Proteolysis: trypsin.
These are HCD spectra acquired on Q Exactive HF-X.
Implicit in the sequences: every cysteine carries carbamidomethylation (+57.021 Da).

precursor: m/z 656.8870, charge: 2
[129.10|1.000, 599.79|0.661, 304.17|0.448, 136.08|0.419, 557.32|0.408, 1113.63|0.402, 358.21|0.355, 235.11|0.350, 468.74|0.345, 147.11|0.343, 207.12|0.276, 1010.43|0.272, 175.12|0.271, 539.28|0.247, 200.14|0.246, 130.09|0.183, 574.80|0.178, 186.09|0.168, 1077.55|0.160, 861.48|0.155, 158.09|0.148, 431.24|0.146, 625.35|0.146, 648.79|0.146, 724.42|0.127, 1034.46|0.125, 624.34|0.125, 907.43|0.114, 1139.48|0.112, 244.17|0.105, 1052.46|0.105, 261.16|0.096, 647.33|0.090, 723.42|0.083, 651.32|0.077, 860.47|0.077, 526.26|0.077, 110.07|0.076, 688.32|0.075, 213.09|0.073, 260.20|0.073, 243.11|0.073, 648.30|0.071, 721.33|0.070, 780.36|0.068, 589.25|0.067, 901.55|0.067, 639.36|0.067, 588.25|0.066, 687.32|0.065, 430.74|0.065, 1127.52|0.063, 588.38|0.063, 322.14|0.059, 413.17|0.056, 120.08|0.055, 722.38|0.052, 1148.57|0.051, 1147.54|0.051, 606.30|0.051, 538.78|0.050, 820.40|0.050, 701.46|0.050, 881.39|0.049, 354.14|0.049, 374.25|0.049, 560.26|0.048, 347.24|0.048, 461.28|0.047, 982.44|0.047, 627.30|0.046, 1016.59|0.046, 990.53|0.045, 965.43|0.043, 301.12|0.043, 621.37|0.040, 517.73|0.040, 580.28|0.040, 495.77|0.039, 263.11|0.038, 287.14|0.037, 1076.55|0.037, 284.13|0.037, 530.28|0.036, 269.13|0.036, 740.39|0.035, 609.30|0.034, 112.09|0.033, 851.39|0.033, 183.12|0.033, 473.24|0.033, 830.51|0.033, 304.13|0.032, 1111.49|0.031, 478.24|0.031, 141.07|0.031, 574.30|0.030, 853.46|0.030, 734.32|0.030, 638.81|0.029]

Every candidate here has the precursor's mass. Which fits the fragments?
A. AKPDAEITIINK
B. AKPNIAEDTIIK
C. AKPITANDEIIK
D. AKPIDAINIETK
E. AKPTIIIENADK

The answer is A, AKPDAEITIINK.

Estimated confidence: very high
What each peak is:
147.11 → y1
261.16 → y2
374.25 → y3
588.38 → y5
701.46 → y6
830.51 → y7
901.55 → y8
1113.63 → y10
557.32 → y10^2+
621.37 → y11^2+
200.14 → b2
129.10 → y1-H2O
130.09 → y1-NH3
183.12 → b2-NH3
Probable second peptide in the scan: NAGYSVDGAMAEK/2 at m/z 656.80, with b2 186.09, b3 243.11, y4 478.24, y6 606.30, y7 721.33, y8 820.40, y9 907.43, y11 1127.52